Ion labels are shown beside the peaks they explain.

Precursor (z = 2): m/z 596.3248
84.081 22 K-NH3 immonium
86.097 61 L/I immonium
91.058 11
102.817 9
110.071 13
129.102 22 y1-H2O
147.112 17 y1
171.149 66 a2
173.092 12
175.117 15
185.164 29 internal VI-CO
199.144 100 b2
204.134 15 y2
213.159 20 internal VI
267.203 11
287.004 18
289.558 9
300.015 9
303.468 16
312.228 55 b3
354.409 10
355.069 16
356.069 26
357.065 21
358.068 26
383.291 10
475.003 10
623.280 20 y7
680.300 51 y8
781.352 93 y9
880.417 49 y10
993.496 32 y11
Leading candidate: VVIVTGGSSGMGK
Estimated confidence: 99%
PTMs: none
Molecular formula: C50H90N14O17S
Calculated monoisotopic mass: 1190.6329 Da
Precursor mass error: +1.8 ppm
Cleavages seen: 7 of 12
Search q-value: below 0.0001
Source protein: Short chain dehydrogenase (BATR1942_04800, A0ABN3Z8U5)
Residues: 5-17
Taxon: Bacillus atrophaeus
Observed mass: 1190.635 Da

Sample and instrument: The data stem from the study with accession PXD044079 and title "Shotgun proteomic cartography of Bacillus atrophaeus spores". The sample is from Bacillus atrophaeus ATCC 9372. Protease: trypsin. Tandem mass spectra were obtained on Q Exactive HF.